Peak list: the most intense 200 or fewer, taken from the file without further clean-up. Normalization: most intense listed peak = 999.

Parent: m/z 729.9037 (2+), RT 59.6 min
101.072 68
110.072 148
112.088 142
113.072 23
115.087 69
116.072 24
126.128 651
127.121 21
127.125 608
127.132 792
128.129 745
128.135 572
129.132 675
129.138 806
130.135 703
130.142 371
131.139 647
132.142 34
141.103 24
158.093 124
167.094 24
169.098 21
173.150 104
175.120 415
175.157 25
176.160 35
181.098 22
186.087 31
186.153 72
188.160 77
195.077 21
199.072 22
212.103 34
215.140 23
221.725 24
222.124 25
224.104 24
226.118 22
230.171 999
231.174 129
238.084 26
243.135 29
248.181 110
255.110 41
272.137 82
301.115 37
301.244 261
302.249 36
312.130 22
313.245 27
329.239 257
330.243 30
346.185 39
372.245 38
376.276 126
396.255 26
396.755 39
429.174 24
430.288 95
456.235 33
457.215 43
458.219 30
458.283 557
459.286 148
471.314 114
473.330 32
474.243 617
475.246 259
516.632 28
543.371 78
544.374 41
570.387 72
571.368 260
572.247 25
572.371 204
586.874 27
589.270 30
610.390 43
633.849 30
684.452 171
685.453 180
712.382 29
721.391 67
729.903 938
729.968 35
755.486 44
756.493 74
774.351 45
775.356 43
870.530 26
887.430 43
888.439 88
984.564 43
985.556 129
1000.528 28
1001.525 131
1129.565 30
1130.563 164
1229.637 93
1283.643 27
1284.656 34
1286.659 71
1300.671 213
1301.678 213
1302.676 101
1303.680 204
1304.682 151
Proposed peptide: [TMT6plex]-VEIIANDQGNR isolated at M+1
Est. probability: 90%
Formula: C58[13C]4H105N18[15N]O21
Explained intensity: 76%
Ion assignments:
101.072 → Imm-Q
112.088 → Imm-R-NH3
126.128 → tag reporter
127.121 → tag reporter
127.125 → tag reporter
127.132 → tag reporter
128.129 → tag reporter
128.135 → tag reporter
129.132 → tag reporter
129.138 → tag reporter
130.135 → tag reporter
130.142 → tag reporter
131.139 → tag reporter
132.142 → tag reporter 13C
158.093 → y1-NH3
175.120 → y1
186.087 → int(AN)
215.140 → int(EI-CO)
230.171 → intact tag
231.174 → intact tag 13C
243.135 → int(EI)
272.137 → y2-NH3
301.115 → int(AND)
301.244 → a1
302.249 → a1 13C
329.239 → b1
330.243 → b1 13C
346.185 → y3
429.174 → int(ANDQ)
430.288 → a2
456.235 → y4-H2O
457.215 → y4-NH3
458.283 → b2
459.286 → b2 13C
474.243 → y4
475.246 → y4 13C
543.371 → a3
544.374 → a3 13C
571.368 → b3
572.247 → y5-NH3
572.371 → b3 13C
589.270 → y5
684.452 → b4
685.453 → b4 13C
755.486 → b5
756.493 → b5 13C
774.351 → y7
775.356 → y7 13C
887.430 → y8
888.439 → y8 13C
984.564 → b7
1000.528 → y9
1001.525 → y9 13C
1129.565 → y10
1130.563 → y10 13C

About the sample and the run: The analysed material came from Mus musculus. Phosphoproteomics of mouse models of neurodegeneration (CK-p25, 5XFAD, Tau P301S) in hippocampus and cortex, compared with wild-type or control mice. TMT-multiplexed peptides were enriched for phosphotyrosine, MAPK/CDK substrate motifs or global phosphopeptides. Sample conditions: method: TMT labelled, phosphopeptide enrichment, LC-MS/MS. enzyme=trypsin. MS2 fragmentation method: HCD.